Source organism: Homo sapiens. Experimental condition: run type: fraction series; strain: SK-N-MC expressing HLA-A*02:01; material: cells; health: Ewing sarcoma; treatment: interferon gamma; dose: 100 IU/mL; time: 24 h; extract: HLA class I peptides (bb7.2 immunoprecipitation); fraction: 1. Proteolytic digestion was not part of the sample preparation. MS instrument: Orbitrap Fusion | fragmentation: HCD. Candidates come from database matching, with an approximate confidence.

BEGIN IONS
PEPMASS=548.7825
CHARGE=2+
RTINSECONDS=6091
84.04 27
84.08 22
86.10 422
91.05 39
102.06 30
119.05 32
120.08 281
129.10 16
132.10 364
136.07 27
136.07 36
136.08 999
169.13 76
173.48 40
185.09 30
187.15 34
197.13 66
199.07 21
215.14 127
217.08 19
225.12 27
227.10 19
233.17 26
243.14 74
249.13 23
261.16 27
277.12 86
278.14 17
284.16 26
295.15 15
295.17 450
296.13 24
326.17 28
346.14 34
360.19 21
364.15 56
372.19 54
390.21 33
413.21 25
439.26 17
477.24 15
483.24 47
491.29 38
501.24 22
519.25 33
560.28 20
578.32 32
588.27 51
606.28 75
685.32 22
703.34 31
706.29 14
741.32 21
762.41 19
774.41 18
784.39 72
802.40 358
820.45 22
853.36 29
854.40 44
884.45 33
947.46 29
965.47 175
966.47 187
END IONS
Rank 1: ELFESPVYL
Estimated probability: 99%
PTMs: none | Calculated monoisotopic mass: 1095.5488 Da | Error: +1.5 ppm | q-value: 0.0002 | Protein's organism: Homo sapiens | Measured neutral mass: 1095.550 Da
Assignments:
136.08 → Y immonium
295.17 → y2
86.10 → L/I immonium
132.10 → y1
802.40 → b7
120.08 → F immonium
966.47 → b8 isotope
965.47 → b8
215.14 → a2
277.12 → int FE
169.13 → int PV-CO
606.28 → b5
243.14 → b2
784.39 → b7-H2O
197.13 → int PV
364.15 → int FES
372.19 → b3-H2O
588.27 → b5-H2O
491.29 → y4
346.14 → int FES-H2O
519.25 → b4
390.21 → b3
578.32 → y5
703.34 → b6
185.09 → int SP
102.06 → a1
947.46 → b8-H2O
84.04 → E-H2O immonium
261.16 → int LF
225.12 → b2-H2O
284.16 → int SPV
233.17 → int LF-CO
413.21 → int ESPV
249.13 → int FE-CO
501.24 → b4-H2O
685.32 → b6-H2O
199.07 → int ES-H2O
360.19 → int PVY
217.08 → int ES
774.41 → a7
477.24 → int LFES